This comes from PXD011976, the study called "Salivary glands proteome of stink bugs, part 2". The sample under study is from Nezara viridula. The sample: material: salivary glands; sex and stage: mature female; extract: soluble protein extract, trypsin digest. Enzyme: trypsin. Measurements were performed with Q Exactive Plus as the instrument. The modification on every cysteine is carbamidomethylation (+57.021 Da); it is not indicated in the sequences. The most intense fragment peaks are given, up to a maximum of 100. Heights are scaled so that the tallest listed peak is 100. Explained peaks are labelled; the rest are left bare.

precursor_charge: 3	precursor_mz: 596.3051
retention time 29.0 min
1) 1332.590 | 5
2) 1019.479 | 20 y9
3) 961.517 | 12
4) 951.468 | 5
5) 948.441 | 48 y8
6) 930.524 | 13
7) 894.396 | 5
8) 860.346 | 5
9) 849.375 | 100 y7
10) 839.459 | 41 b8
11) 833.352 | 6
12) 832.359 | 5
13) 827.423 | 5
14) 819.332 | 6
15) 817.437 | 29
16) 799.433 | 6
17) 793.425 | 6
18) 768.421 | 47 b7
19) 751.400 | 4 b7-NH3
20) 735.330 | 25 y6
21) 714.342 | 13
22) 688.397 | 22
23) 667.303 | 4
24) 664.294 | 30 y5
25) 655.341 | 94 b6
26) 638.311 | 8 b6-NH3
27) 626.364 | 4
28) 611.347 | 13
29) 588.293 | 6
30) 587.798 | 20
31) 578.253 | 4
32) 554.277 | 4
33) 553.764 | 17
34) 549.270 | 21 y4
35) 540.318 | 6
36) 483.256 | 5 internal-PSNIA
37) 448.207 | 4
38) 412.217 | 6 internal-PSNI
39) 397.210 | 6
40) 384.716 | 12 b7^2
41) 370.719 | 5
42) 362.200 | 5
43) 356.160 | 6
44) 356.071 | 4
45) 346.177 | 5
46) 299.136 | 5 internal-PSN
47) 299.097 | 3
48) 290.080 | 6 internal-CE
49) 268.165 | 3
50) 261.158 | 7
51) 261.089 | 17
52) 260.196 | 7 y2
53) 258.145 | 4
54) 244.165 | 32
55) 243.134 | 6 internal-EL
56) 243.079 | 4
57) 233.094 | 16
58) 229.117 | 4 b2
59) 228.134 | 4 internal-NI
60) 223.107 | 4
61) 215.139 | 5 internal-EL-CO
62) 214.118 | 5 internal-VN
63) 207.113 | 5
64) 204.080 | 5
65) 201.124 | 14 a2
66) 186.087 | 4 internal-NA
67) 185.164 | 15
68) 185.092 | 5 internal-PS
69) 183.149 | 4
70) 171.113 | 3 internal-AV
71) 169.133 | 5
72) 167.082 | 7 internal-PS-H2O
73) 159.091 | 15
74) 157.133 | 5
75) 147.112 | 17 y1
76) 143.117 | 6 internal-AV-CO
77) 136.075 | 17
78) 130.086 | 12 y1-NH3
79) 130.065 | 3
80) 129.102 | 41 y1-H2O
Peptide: DLKPSNIAVNADCELK - very high, 99%
Chemical formula: C75H127N21O27S | Calculated mass: 1785.8931 Da | Precursor error: +0.2 ppm | Intensity explained: 59% | Bond coverage: 10 of 15 | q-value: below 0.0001 | From protein: mitogen-activated protein kinase (NEZAVI_LOCUS3784, A0A9P0EAI4) | Residues: 146-161 | Species: Nezara viridula | Observed mass: 1785.893 Da | Order taken from the database: D1-L2, K3-N6, C13-E14